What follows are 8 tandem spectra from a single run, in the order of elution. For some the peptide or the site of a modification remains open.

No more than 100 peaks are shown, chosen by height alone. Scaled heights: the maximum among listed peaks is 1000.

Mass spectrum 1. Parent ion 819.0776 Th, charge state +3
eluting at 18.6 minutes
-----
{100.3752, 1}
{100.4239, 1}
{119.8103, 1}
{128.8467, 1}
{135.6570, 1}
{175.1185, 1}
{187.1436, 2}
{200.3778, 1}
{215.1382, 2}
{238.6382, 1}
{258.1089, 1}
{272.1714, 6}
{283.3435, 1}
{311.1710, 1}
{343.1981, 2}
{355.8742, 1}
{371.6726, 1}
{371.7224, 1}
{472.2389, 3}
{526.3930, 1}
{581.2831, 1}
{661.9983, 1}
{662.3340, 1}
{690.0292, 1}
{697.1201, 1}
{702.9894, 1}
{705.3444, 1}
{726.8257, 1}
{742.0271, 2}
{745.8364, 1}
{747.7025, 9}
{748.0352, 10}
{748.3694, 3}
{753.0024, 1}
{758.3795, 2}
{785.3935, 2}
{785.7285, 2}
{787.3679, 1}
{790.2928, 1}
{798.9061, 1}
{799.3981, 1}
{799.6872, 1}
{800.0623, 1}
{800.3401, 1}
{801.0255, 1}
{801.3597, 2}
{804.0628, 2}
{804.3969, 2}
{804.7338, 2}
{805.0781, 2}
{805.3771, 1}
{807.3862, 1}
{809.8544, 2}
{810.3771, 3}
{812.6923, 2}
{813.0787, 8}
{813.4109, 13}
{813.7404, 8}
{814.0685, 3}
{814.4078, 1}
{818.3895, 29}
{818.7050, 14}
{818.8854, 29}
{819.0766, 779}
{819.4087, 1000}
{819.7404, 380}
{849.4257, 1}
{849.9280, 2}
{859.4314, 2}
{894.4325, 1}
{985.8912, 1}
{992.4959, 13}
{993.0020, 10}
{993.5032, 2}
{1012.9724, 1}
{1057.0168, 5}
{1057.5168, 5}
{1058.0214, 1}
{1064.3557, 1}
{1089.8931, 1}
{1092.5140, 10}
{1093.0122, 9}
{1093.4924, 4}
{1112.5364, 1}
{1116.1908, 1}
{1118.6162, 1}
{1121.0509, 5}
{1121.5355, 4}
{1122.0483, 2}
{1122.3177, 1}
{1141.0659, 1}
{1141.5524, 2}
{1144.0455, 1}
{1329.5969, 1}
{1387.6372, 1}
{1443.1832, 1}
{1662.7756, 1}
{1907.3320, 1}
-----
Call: TLQEPVARPSGASSSQTPNDKER
ID confidence: 0.90
Error: +0.4 ppm; Residues the ladder does not order: P5-V6, A7-S13, S14-Q16, P18-E22
Explained peaks:
175.12 y_1+
187.14 a_2+
215.14 b_2+
258.11 int. QE
343.20 b_3+
472.24 b_4+
581.28 y_10++
747.70 y_21+++
748.04 y_21+++ isotope
748.37 y_21+++ 2nd isotope
758.38 y_6+
785.39 y_22+++
785.73 y_22+++ isotope
798.91 b_16++
813.08 parent-H2O+++
813.41 parent-NH3+++
813.74 parent-NH3+++ isotope
814.07 parent-NH3+++ 2nd isotope
814.41 parent-NH3+++ 3rd isotope
819.08 parent+++
819.41 parent+++ isotope
819.74 parent+++ 2nd isotope
849.43 b_17++
849.93 y_16-H2O++
859.43 y_7+
894.43 y_17++
992.50 y_19++
993.00 y_19++ isotope
993.50 y_19++ 2nd isotope
1057.02 y_20++
1057.52 y_20++ isotope
1058.02 y_20++ 2nd isotope
1112.54 y_21-NH3++
1118.62 b_11-H2O+
1121.05 y_21++
1141.07 b_22++

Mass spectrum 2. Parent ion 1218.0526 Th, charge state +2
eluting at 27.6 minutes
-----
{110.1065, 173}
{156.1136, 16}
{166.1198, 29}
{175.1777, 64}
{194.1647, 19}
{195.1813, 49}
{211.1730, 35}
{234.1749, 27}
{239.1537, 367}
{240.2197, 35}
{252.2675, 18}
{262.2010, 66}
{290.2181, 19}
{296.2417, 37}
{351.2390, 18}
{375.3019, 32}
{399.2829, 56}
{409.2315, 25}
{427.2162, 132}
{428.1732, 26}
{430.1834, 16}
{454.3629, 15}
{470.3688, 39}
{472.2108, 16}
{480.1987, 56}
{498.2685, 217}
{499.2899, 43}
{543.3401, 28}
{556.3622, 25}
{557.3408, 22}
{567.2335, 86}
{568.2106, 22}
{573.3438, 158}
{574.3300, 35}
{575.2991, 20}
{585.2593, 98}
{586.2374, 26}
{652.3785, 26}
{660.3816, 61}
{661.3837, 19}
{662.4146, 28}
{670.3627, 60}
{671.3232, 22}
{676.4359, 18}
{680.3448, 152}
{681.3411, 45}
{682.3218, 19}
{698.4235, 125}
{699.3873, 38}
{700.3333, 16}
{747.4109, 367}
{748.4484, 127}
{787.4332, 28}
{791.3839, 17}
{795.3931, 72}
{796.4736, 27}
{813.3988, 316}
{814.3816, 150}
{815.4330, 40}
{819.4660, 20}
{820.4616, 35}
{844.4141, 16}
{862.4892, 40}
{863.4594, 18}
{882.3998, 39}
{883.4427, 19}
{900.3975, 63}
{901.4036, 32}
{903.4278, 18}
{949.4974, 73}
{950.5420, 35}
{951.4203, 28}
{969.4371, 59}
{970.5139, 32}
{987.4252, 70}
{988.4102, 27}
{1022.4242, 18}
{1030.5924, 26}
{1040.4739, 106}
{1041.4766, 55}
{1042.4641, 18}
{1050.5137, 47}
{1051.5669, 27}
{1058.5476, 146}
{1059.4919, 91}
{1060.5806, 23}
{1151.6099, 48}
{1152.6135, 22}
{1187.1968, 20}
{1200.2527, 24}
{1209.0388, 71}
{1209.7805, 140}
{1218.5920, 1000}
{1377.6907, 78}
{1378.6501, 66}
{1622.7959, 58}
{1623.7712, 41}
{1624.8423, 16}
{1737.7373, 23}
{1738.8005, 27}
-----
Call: HTGMASIDSSAPETTSDSSPTLSR
ID confidence: 0.90
Error: -0.5 ppm; Residues the ladder does not order: H1-A5, I7-D8, P12-T14, T15-D17, P20-R24
Explained peaks:
480.20 b_5-H2O+
567.23 b_6-H2O+
573.34 y_5+
585.26 b_6+
660.38 y_6+
661.38 y_6+ isotope
747.41 y_7+
844.41 y_8-H2O+
882.40 b_9-H2O+
900.40 b_9+
901.40 b_9+ isotope
969.44 y_19++
987.43 b_10+
1040.47 b_11-H2O+
1041.48 b_11-H2O+ isotope
1050.51 y_10+
1209.04 parent-H2O++
1377.69 y_13+
1622.80 y_16+

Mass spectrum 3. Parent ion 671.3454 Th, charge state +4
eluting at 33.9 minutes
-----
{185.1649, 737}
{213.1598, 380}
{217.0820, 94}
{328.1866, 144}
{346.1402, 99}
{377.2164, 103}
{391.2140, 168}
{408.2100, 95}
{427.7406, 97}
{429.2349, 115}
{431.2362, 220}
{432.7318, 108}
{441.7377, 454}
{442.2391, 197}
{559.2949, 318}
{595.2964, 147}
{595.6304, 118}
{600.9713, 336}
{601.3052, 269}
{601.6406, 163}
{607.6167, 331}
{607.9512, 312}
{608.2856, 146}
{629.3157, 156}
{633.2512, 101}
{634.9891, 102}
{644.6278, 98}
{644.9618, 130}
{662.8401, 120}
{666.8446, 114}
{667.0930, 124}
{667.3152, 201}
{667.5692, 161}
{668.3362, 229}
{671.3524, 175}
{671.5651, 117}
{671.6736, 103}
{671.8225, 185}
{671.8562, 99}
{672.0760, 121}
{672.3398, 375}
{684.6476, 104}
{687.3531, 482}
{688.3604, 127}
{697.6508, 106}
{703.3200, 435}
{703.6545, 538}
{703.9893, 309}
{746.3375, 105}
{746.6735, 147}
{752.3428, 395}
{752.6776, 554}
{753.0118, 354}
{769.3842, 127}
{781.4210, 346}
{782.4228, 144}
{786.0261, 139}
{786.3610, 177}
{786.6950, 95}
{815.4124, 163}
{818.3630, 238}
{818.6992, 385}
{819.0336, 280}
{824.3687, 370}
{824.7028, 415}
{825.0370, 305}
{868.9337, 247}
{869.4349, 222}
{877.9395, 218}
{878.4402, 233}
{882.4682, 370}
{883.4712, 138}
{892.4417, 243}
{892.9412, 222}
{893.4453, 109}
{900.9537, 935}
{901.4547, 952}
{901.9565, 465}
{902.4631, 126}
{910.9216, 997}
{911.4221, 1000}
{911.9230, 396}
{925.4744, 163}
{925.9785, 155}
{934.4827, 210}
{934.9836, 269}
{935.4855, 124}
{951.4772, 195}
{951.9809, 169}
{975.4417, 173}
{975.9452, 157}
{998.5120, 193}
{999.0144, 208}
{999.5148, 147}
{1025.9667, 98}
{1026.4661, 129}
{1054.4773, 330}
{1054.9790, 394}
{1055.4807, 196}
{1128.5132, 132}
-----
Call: GDRPELLTPSSLHYSTLQQQQQR
ID confidence: 0.99
Error: +0.1 ppm; Residues the ladder does not order: G1-L6, P9-T16, Q21-R23
Explained peaks:
391.21 b_7++
408.21 y_6++
431.24 y_3+
432.73 b_8-H2O++
441.74 b_8++
442.24 b_8++ isotope
559.29 y_4+
600.97 y_15+++
601.31 y_15+++ isotope
601.64 y_15+++ 2nd isotope
666.84 parent-H2O++++
667.09 parent-NH3++++
668.34 b_6+
687.35 y_5+
688.36 y_5+ isotope
781.42 b_7+
782.42 b_7+ isotope
815.41 y_6+
868.93 b_16-H2O++
869.43 b_16-H2O++ isotope
877.94 b_16++
878.44 b_16++ isotope
882.47 b_8+
883.47 b_8+ isotope
892.44 y_15-NH3++
892.94 y_15-NH3++ isotope
893.45 y_15-NH3++ 2nd isotope
900.95 y_15++
901.45 y_15++ isotope
901.96 y_15++ 2nd isotope
902.46 y_15++ 3rd isotope
925.47 b_17-H2O++
925.98 b_17-H2O++ isotope
934.48 b_17++
934.98 b_17++ isotope
935.49 b_17++ 2nd isotope
951.48 y_16++
951.98 y_16++ isotope
998.51 b_18++
999.01 b_18++ isotope
999.51 b_18++ 2nd isotope

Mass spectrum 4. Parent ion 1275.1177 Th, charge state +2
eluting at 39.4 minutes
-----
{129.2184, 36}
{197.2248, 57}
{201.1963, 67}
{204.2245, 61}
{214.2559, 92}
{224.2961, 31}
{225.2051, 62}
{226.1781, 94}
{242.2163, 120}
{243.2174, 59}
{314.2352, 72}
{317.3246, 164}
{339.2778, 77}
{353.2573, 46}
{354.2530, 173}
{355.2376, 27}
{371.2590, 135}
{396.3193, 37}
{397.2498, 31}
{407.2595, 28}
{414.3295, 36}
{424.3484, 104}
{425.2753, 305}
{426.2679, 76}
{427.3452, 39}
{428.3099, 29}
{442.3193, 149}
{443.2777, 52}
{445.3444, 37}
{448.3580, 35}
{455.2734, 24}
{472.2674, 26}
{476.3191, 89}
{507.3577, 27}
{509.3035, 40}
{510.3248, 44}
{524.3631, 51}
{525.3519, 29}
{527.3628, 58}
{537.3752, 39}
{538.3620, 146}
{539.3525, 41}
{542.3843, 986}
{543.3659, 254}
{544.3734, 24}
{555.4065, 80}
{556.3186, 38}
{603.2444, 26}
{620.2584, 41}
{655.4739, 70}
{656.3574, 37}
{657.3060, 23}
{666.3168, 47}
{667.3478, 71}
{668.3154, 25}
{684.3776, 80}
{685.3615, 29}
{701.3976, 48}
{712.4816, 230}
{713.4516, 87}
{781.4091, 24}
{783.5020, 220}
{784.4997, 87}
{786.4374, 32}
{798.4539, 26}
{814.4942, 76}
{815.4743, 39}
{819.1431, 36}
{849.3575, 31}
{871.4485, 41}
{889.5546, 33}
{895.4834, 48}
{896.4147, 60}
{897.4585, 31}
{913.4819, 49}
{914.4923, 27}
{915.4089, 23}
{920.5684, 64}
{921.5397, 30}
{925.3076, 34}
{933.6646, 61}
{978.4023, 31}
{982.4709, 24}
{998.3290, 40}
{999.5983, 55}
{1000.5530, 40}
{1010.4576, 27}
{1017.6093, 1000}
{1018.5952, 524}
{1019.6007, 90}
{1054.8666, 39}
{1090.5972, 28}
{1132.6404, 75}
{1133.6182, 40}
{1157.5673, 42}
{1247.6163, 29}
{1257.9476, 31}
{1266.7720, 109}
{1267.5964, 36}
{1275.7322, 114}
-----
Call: QLEALENDNFQDDPHAGLPQLGK
ID confidence: 0.60
Explained peaks:
896.41 b_8-NH3+
1000.55 y_10-NH3+
1010.46 b_9-NH3+
1247.62 y_12+

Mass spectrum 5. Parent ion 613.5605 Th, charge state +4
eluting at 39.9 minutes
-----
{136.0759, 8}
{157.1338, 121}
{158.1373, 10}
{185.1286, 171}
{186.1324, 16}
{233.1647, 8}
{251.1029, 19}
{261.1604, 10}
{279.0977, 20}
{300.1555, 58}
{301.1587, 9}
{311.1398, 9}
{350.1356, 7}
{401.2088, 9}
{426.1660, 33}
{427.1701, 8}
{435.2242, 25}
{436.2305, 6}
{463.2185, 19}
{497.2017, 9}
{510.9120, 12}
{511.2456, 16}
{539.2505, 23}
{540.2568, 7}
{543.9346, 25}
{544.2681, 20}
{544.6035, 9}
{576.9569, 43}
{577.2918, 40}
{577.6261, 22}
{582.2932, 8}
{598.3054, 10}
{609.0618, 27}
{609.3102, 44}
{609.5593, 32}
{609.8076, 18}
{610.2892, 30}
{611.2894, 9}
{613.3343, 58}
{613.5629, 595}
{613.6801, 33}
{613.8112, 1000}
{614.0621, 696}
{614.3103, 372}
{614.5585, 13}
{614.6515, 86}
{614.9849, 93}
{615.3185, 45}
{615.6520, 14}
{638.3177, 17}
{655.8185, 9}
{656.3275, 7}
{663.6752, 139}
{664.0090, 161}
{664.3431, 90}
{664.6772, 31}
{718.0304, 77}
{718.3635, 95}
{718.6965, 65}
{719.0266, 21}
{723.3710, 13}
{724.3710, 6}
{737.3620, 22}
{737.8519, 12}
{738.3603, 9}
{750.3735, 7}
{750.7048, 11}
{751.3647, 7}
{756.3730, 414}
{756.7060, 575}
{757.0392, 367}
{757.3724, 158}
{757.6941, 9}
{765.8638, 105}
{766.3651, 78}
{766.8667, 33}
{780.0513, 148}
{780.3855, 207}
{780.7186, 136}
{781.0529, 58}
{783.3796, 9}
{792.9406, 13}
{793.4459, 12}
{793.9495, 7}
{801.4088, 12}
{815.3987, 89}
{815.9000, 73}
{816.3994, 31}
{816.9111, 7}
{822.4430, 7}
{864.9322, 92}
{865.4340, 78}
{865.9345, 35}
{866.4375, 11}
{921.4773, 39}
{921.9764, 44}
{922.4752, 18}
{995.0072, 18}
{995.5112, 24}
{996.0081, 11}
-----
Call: LADYFIVVGYDHEKPGSGEGLGK
ID confidence: 0.99
Error: +0.4 ppm; Residues the ladder does not order: G9-Y10, H12-K14, P15-K23
Explained peaks:
136.08 Imm-Y
157.13 a_2+
158.14 a_2+ isotope
185.13 b_2+
186.13 b_2+ isotope
233.16 int. FI-CO
251.10 int. DY-CO
261.16 int. FI
279.10 int. DY
300.16 b_3+
301.16 b_3+ isotope
311.14 int. YF
350.14 int. ADY
401.21 y_9++
426.17 int. DYF
427.17 int. DYF isotope
435.22 a_4+
436.23 a_4+ isotope
463.22 b_4+
497.20 int. ADYF
510.91 y_15+++
511.25 y_15+++ isotope
539.25 int. DYFI
540.26 int. DYFI isotope
543.93 y_16+++
544.27 y_16+++ isotope
544.60 y_16+++ 2nd isotope
576.96 y_17+++
577.29 y_17+++ isotope
577.63 y_17+++ 2nd isotope
582.29 a_5+
598.31 y_12++
609.06 parent-H2O++++
609.31 parent-NH3++++
609.56 parent-NH3++++ isotope
609.81 parent-NH3++++ 2nd isotope
610.29 b_5+
611.29 b_5+ isotope
613.56 parent++++
613.81 parent++++ isotope
614.06 parent++++ 2nd isotope
614.31 parent++++ 3rd isotope
655.82 y_13++
663.68 y_19+++
664.01 y_19+++ isotope
664.34 y_19+++ 2nd isotope
664.68 y_19+++ 3rd isotope
718.03 y_20+++
718.36 y_20+++ isotope
718.70 y_20+++ 2nd isotope
719.03 y_20+++ 3rd isotope
723.37 b_6+
724.37 b_6+ isotope
756.37 y_21+++
756.71 y_21+++ isotope
757.04 y_21+++ 2nd isotope
757.37 y_21+++ 3rd isotope
765.86 y_15++
766.37 y_15++ isotope
766.87 y_15++ 2nd isotope
780.05 y_22+++
780.39 y_22+++ isotope
780.72 y_22+++ 2nd isotope
781.05 y_22+++ 3rd isotope
801.41 y_9+
815.40 y_16++
815.90 y_16++ isotope
816.40 y_16++ 2nd isotope
822.44 b_7+
864.93 y_17++
865.43 y_17++ isotope
865.93 y_17++ 2nd isotope
866.44 y_17++ 3rd isotope
921.48 y_18++
921.98 y_18++ isotope
922.48 y_18++ 2nd isotope
995.01 y_19++
995.51 y_19++ isotope
996.01 y_19++ 2nd isotope

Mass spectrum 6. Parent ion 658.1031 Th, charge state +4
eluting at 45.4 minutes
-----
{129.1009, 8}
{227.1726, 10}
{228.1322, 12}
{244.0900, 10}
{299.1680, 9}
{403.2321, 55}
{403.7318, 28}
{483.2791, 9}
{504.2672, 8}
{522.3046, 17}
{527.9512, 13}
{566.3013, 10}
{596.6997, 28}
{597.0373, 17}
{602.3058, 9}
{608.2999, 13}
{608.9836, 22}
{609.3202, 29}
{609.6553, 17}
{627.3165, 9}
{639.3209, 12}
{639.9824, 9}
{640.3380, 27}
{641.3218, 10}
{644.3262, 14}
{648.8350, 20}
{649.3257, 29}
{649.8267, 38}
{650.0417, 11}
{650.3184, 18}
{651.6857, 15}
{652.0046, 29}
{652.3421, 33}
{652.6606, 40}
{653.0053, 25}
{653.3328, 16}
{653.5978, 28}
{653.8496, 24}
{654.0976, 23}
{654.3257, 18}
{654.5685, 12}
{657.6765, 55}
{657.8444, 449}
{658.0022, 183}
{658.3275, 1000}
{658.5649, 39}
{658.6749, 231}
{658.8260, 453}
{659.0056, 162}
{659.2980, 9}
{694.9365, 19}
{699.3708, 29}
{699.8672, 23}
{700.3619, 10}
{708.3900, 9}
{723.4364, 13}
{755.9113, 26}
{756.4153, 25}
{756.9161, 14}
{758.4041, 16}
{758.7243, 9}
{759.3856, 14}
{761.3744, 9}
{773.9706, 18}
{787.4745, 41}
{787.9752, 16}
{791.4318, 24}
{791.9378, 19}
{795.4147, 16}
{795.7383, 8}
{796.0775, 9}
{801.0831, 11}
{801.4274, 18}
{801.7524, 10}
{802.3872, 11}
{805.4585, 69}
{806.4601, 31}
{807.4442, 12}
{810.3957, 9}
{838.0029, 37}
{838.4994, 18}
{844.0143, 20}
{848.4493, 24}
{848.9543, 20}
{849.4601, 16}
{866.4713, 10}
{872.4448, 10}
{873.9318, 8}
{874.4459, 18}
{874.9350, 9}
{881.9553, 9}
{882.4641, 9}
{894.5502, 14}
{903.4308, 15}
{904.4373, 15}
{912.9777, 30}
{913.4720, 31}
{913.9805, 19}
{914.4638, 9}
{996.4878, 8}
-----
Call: KVTDKFTESVYVLANEPSVALYR
ID confidence: 0.90
Error: +1.3 ppm; Residues the ladder does not order: K1-V2, T3-Y11, S18-V19, A20-R23
Explained peaks:
403.23 y_7++
403.73 y_7++ isotope
504.27 b_13+++
522.30 y_4+
527.95 b_14+++
608.98 b_16+++
609.32 b_16+++ isotope
609.66 b_16+++ 2nd isotope
641.32 b_11-NH3++
649.83 b_11++
653.60 parent-H2O++++
653.85 parent-NH3++++
654.10 parent-NH3++++ isotope
699.37 b_12++
699.87 b_12++ isotope
708.39 y_6+
755.91 b_13++
756.42 b_13++ isotope
756.92 b_13++ 2nd isotope
791.43 b_14++
791.94 b_14++ isotope
801.43 y_21+++
805.46 y_7+
806.46 y_7+ isotope
848.45 b_15++
848.95 b_15++ isotope
849.46 b_15++ 2nd isotope
912.98 b_16++
913.47 b_16++ isotope
913.98 b_16++ 2nd isotope
996.49 b_18-NH3++

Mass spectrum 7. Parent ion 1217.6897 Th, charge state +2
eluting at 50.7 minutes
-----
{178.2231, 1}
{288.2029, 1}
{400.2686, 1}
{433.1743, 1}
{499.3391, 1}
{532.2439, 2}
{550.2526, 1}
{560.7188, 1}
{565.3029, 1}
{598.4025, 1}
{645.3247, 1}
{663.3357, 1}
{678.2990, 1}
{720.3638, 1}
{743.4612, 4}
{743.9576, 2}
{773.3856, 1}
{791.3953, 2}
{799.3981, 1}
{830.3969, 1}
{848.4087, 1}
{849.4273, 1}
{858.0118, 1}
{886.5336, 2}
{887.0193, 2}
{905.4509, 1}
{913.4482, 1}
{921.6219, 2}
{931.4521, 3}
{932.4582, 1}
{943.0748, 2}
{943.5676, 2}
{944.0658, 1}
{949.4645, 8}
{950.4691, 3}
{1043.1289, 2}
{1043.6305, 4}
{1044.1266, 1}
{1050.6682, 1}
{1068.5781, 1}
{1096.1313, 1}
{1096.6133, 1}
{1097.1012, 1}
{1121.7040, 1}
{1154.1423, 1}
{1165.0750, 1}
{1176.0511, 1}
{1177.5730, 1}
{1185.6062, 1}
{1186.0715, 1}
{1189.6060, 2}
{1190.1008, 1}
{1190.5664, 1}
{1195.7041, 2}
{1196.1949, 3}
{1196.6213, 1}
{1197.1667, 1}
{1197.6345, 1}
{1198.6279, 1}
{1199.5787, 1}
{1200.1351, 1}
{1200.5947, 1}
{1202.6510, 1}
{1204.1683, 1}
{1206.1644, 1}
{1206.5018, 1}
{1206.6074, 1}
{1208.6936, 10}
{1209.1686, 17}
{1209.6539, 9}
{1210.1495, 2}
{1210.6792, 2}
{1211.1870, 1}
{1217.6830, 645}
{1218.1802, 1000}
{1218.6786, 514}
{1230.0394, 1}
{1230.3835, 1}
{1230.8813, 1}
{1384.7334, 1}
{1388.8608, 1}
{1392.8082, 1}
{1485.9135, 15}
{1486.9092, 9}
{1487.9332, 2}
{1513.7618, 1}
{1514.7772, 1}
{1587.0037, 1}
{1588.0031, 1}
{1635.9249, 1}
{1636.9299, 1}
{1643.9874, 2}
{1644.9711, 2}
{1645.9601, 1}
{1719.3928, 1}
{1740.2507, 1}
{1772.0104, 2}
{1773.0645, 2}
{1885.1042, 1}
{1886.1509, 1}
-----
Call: SFDTVIGAGTPPGLAEPLLVVRPK
ID confidence: 0.99
Error: +0.7 ppm; Residues the ladder does not order: S1-D3, T4-V5, P12-G13, P17-L19, P23-K24
Explained peaks:
400.27 y_3+
433.17 b_4-H2O+
499.34 y_4+
532.24 b_5-H2O+
550.25 b_5+
565.30 int. PPGLAE
598.40 y_5+
645.32 b_6-H2O+
663.34 b_6+
720.36 b_7+
743.46 y_14++
743.96 y_14++ isotope
773.39 b_8-H2O+
791.40 b_8+
830.40 b_9-H2O+
848.41 b_9+
858.01 y_17++
886.53 y_18++
921.62 y_8+
931.45 b_10-H2O+
932.46 b_10-H2O+ isotope
943.07 y_19++
949.46 b_10+
950.47 b_10+ isotope
1043.13 y_21++
1043.63 y_21++ isotope
1044.13 y_21++ 2nd isotope
1050.67 y_9+
1096.13 b_22++
1121.70 y_10+
1200.59 b_13+
1208.69 parent-H2O++
1209.17 parent-NH3++
1217.68 parent++
1218.18 parent++ isotope
1218.68 parent++ 2nd isotope
1384.73 b_15+
1388.86 y_13+
1485.91 y_14+
1486.91 y_14+ isotope
1513.76 b_16+
1514.78 b_16+ isotope
1643.99 y_16+
1772.01 y_18+
1885.10 y_19+

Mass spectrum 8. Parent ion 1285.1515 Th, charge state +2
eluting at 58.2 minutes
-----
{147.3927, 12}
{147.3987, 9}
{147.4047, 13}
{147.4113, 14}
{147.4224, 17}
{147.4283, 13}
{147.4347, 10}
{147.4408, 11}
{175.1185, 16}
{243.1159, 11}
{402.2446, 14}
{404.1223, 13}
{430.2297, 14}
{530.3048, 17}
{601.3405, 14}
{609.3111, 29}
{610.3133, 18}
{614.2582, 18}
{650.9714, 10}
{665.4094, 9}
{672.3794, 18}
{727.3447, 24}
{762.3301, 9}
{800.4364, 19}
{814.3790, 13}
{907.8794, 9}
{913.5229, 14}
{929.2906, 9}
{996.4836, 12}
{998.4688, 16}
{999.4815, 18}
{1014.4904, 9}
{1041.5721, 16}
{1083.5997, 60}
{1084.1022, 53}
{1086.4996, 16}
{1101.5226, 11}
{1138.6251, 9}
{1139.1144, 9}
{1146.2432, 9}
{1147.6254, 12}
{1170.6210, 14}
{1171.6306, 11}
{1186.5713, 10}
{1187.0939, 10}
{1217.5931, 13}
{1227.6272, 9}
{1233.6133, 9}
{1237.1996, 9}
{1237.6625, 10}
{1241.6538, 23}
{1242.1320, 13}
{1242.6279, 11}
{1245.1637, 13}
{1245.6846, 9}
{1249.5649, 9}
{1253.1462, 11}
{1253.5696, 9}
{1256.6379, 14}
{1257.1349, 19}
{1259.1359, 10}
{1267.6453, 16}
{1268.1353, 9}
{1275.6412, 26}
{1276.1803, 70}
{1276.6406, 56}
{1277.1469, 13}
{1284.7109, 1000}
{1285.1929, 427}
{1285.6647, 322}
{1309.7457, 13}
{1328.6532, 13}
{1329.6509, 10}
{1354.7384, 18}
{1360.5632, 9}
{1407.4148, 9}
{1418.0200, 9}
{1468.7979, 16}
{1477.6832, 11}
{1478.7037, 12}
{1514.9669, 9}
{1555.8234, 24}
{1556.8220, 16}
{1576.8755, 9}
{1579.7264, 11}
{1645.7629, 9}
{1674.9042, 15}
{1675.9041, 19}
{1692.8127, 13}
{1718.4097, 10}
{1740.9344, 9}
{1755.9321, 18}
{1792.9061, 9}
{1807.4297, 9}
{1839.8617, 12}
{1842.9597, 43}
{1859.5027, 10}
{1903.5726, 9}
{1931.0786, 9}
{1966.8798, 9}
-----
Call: DC[+57.0215]QPLLSSLSNLAEQLQAAQNLR
ID confidence: 0.99
Error: -3.2 ppm; Residues the ladder does not order: P4-L5, S8-L9, N21-L22
Explained peaks:
175.12 y_1+
402.24 y_3+
404.12 b_3+
530.30 y_4+
601.34 y_5+
614.26 b_5+
672.38 y_6+
727.34 b_6+
800.44 y_7+
814.38 b_7+
913.52 y_8+
996.48 b_9-H2O+
1014.49 b_9+
1041.57 y_9+
1083.60 y_20++
1084.10 y_20++ isotope
1101.52 b_10+
1138.63 y_21-H2O++
1147.63 y_21++
1170.62 y_10+
1171.63 y_10+ isotope
1227.63 y_22++
1241.65 y_11+
1276.64 parent-NH3++
1277.15 parent-NH3++ isotope
1328.65 b_12+
1329.65 b_12+ isotope
1354.74 y_12+
1468.80 y_13+
1555.82 y_14+
1556.82 y_14+ isotope
1755.93 y_16+
1842.96 y_17+

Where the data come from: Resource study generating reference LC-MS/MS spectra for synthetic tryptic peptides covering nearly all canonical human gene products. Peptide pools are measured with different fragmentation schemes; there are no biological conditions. Fragmentation type: HCD. These are synthetic peptides, not a digest.